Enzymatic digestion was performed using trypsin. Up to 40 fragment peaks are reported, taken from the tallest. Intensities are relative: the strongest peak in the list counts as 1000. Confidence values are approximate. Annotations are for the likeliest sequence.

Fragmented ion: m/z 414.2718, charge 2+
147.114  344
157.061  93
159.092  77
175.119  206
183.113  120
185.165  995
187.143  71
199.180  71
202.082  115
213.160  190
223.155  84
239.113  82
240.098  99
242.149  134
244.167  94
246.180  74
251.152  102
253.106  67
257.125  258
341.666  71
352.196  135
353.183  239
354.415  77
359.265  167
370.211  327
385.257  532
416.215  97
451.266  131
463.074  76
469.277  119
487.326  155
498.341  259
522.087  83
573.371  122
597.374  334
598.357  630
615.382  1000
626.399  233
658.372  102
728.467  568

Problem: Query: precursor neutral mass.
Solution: 826.529 Da [(m/z − 1.00728) × 2].

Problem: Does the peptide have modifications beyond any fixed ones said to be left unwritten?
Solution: No modification to report.

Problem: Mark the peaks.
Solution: 147.114 -> y1 +K | 246.180 -> y2 +V | 359.265 -> y3 +I | 487.326 -> y4 +Q | 244.167 -> y4++ | 615.382 -> y5 +Q | 728.467 -> y6 +I | 213.160 -> b2 +VI | 469.277 -> b4 +QQ | 598.357 -> y5-NH3 | 451.266 -> b4-H2O | 185.165 -> a2 | 242.149 -> internal IQ | 257.125 -> internal QQ | 370.211 -> internal IQQ

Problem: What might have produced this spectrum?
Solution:
- VIQQIVK (confidence 98%)

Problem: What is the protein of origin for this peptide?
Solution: Uncharacterized protein (AXX17_At5g16920, A0A178UJH9), residues 769 to 775 (not unique: other genes encoding it, 4).

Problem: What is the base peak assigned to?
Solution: Peak at m/z 615.382, assigned y5: the last 5 residues (QQIVK), charge 1+.

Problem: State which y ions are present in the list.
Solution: y1, y2, y3, y4, y5 and y6.